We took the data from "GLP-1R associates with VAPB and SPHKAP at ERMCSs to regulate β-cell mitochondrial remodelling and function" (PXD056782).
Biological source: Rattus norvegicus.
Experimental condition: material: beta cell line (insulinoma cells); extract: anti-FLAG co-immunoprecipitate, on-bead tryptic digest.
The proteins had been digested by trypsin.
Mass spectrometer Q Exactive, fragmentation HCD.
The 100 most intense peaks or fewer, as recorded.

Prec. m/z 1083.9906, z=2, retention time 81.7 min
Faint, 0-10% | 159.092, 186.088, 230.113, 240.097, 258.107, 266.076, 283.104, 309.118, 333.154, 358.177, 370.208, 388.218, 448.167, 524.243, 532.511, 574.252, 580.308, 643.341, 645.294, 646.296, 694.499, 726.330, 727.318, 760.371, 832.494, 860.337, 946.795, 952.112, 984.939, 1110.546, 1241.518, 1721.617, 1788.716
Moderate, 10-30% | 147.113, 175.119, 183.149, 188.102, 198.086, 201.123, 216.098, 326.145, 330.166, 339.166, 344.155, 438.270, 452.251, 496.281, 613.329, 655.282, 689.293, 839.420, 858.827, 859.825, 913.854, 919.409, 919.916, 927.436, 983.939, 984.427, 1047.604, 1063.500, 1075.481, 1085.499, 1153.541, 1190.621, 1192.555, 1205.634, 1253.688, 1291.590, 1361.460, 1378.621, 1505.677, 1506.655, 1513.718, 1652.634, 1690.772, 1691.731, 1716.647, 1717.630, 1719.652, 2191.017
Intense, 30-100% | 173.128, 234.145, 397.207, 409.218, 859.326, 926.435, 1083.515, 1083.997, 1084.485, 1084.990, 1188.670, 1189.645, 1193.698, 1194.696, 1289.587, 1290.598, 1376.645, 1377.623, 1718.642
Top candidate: SIEFGQESPEHSLAMDFSR [0.99]
Chemical formula: C93H139N25O33S
Monoisotopic mass: 2165.9688 Da
Bond coverage: 15 of 18
From protein: Microtubule-associated protein 1B (Map1b, P15205)
Location: 1639-1657
Organism: Rattus norvegicus
Labelled peaks: 175.119: y1 | 409.218: y3 | 524.243: y4 | 655.282: y5 | 726.330: y6 | 839.420: y7 | 926.435: y8 | 1063.500: y9 | 1192.555: y10 | 1289.587: y11 | 645.294: y11^2 | 1376.645: y12 | 1505.677: y13 | 1690.772: y15 | 919.409: y16^2 | 983.939: y17^2 | 201.123: b2 | 330.166: b3 | 173.128: a2 | 1075.481: precursor-17^2 | 1083.997: precursor^2 | 333.154: int. FGQ | 919.916: y16^2 13C | 927.436: y8 13C | 1290.598: y11 13C | 1291.590: y11 13C2